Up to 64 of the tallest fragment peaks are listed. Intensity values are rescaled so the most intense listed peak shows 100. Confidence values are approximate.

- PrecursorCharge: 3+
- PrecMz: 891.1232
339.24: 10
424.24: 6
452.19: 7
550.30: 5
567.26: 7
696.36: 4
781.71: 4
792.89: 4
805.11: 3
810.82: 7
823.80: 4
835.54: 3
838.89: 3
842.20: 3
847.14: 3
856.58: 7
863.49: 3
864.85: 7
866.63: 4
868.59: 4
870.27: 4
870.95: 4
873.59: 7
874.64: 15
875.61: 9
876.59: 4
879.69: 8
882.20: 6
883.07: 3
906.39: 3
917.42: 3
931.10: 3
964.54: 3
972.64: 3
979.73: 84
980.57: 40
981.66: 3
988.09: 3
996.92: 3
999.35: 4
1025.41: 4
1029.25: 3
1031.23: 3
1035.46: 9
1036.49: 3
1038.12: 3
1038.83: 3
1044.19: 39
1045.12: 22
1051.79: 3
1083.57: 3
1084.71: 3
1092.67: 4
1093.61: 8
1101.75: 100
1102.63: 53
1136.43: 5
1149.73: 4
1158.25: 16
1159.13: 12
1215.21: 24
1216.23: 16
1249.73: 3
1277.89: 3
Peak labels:
y15(2+)	874.64
y16(2+)	931.10
y17(2+)	979.73
y18(2+)	1044.19
y19(2+)	1101.75
y20(2+)	1158.25
y21(2+)	1215.21
b3-H2O	339.24
b5-H2O	567.26
y18-H2O(2+) or y18-NH3(2+)	1035.46
Call: ELNLDEPLGELELIEKLEMMANK
Certainty: 99%
Molecular formula: C116H195N27O40S2 | Monoisotopic mass: 2670.3496 Da | Precursor error: -0.7 ppm | Cleavages seen: 7 of 22 | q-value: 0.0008 | Neutral mass: 2670.348 Da

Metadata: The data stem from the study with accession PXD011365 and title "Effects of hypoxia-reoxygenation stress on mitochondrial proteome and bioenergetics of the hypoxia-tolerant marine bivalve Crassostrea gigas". Organism(s): Magallana gigas. The sample: material: gill mitochondria; extract: phosphoprotein-enriched mitochondrial proteins. The protease used was trypsin. MS2 resolution: low (0.5 m/z tolerance).